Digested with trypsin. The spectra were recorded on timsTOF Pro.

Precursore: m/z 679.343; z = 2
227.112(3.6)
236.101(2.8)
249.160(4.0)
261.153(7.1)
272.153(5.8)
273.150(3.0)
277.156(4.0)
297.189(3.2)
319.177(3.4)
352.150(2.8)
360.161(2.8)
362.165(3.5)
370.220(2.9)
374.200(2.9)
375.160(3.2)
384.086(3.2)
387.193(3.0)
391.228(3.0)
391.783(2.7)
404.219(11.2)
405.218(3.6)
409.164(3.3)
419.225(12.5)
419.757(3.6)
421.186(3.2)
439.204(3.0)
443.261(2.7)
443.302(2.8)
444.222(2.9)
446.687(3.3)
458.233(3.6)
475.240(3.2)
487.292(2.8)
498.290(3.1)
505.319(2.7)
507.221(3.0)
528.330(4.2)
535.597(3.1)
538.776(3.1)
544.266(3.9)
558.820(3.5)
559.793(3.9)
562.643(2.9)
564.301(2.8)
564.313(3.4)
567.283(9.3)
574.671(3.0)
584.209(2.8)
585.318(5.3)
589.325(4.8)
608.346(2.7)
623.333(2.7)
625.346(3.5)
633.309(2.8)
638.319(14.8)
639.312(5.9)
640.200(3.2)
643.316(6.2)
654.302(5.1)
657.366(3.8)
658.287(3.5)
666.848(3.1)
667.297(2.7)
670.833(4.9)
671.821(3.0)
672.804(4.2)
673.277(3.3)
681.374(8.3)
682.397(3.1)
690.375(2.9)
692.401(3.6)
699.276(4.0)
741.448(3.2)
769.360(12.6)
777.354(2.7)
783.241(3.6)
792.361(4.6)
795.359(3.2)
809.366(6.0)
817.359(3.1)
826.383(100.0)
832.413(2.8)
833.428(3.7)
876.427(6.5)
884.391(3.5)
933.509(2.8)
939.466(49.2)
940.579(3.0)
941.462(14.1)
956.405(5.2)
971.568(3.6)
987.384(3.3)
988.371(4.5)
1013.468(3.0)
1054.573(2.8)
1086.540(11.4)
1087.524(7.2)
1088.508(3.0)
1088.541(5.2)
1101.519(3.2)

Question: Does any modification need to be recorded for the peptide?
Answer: No reportable modification.

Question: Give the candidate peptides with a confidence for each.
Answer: SALFLGMAYGATR, probability 99%

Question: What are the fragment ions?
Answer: 826.383 -> y8; 939.466 -> y9; 638.319 -> y6; 769.360 -> y7; 419.225 -> b4; 1086.540 -> y10; 404.219 -> y4; 567.283 -> y5; 809.366 -> y8-17; 272.153 -> b3; 670.833 -> prec-17^2; 589.325 -> b6; 387.193 -> y4-17; 391.228 -> a4

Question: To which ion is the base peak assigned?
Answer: Ion y8 is the peak at m/z 826.383: the last 8 residues (GMAYGATR), charge 1+.

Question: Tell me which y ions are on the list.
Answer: y4, y5, y6, y7, y8, y9 and y10.

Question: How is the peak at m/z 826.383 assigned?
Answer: At m/z 826.383: y8, corresponding to the last 8 residues (GMAYGATR), charge 1+.

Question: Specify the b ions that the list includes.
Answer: b3, b4 and b6.